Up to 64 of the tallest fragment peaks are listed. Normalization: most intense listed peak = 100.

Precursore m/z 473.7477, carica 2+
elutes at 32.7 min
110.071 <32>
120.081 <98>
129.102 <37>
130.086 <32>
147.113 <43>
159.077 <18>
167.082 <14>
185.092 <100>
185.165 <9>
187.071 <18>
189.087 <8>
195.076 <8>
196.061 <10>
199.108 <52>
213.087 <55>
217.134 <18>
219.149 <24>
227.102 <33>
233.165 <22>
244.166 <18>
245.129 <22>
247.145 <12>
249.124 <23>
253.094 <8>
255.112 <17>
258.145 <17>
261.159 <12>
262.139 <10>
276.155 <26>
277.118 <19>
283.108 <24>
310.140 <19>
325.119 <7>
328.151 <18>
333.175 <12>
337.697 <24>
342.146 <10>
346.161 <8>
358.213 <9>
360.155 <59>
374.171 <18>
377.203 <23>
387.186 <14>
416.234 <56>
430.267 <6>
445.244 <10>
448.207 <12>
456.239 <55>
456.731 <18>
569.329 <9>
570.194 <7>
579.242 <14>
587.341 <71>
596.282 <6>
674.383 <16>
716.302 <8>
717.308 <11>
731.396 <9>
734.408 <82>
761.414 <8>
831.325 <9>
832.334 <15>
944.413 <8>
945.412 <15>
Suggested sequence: DPFLPTEK
Chance of being right: 99%
Chemical formula: C44H67N9O14; Monoisotopic mass: 945.4807 Da; Precursor mass error: +0.1 ppm; Residues the ladder does not order: L4-P5
Fragment matches:
  185.092 a2
  120.081 imm F
  734.408 y6
  587.341 y5
  360.155 b3
  416.234 y7²⁺
  213.087 b2
  199.108 internal PT
  147.113 y1
  129.102 y1-H2O
  130.086 y1-NH3
  276.155 y2
  377.203 y3
  233.165 internal FL-CO
  245.129 internal PF
  310.140 internal PTE-H2O
  328.151 internal PTE
  217.134 internal PF-CO
  258.145 y2-H2O
  261.159 internal FL
  342.146 b3-H2O
  569.329 y5-H2O
  358.213 internal PFL
  195.076 b2-H2O

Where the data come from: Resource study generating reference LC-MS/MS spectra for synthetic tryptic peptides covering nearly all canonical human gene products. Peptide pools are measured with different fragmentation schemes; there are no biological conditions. Sample conditions: run type: standard. Fragmentation method: HCD. Sample: chemically synthesised peptides.